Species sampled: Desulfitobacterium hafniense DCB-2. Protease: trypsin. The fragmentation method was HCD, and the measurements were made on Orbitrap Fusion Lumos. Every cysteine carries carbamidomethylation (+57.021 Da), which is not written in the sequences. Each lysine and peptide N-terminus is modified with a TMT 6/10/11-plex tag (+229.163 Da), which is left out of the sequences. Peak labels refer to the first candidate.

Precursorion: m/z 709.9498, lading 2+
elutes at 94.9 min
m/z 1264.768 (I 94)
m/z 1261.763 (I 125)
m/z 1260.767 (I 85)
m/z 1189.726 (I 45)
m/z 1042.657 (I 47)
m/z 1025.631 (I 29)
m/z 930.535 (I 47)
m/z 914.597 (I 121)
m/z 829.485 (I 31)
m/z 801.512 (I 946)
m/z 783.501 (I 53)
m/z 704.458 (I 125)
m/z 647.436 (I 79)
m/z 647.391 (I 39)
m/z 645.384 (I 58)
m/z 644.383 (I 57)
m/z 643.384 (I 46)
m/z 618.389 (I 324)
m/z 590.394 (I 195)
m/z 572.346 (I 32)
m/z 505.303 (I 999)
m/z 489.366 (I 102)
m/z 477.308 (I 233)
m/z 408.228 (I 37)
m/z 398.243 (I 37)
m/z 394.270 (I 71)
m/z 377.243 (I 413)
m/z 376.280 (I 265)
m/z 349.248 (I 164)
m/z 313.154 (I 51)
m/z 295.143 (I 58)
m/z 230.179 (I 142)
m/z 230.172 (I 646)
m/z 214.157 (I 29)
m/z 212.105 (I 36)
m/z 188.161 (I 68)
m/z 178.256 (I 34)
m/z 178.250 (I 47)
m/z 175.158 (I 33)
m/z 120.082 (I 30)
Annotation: 376.280 y1 +K; 489.366 y2 +L; 647.436 y4 +GT; 704.458 y5 +G; 801.512 y6 +P; 914.597 y7 +L; 1042.657 y8 +Q; 377.243 b1 +F; 505.303 b2 +Q; 618.389 b3 +L; 829.485 b6 +PGG; 930.535 b7 +T; 783.501 y6-H2O; 1025.631 y8-NH3; 349.248 a1; 477.308 a2; 590.394 a3; 212.105 int. PGG; 313.154 int. PGGT; 120.082 imm. F; 230.172 whole tag
Peptide: FQLPGGTLK
Estimated probability: 99%
Could also be: none close
PTMs: only the fixed ones | Monoisotopic mass: 1417.8699 Da | Precursor mass error: +10.7 ppm | Explained intensity: 81% | Bond coverage: 8 of 8 | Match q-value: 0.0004 | Protein match: Dihydroorotase (pyrC, B8FT12) | Location: 372-380 | Taxon: Desulfitobacterium hafniense